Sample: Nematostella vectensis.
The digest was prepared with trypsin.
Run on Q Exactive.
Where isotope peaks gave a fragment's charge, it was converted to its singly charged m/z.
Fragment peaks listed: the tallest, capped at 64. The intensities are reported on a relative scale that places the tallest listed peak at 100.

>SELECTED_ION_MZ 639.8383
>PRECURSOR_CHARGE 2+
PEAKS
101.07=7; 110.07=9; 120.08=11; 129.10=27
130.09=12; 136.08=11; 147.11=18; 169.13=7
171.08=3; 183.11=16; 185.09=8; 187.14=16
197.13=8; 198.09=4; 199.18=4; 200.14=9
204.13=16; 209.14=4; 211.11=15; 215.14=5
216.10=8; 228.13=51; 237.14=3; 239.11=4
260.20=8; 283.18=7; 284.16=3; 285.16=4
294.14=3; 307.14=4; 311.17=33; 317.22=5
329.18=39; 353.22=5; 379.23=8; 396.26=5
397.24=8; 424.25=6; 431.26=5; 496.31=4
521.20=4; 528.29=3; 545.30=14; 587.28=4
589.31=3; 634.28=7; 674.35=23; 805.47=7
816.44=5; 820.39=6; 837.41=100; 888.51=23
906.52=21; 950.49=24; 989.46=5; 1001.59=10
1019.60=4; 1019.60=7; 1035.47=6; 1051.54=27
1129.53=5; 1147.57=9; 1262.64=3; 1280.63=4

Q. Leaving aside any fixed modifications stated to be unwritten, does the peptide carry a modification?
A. None.

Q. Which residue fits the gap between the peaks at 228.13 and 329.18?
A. The gap equals 101.05 and corresponds to threonine (T), which has a residue mass of 101.05.

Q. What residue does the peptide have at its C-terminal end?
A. Lysine (K).

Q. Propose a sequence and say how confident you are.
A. LNTIYENNLGK, confident, 99%

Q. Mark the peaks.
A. y1-H2O = 129.10; y1-NH3 = 130.09; Imm-Y = 136.08; y1 = 147.11; int TI-CO = 187.14; int TI-H2O = 197.13; int NT-H2O = 198.09; a2 = 200.14; y2 = 204.13; b2-NH3 = 211.11; int TI = 215.14; int NT = 216.10; b2 = 228.13; int NLG = 285.16; b3-H2O = 311.17; y3 = 317.22; b3 = 329.18; b4-H2O = 424.25; y4 = 431.26; int YENN = 521.20; y5 = 545.30; y6 = 674.35; y7-NH3 = 820.39; y7 = 837.41; y8 = 950.49; y9 = 1051.54; y10-H2O = 1147.57

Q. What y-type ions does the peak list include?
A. y1, y2, y3, y4, y5, y6, y7, y8 and y9.

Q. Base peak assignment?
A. You are looking at y7 at m/z 837.41, which corresponds to the last 7 residues (YENNLGK), charge 1+.

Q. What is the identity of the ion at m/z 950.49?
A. What appears at m/z 950.49 is y8, namely the last 8 residues (IYENNLGK), charge 1+.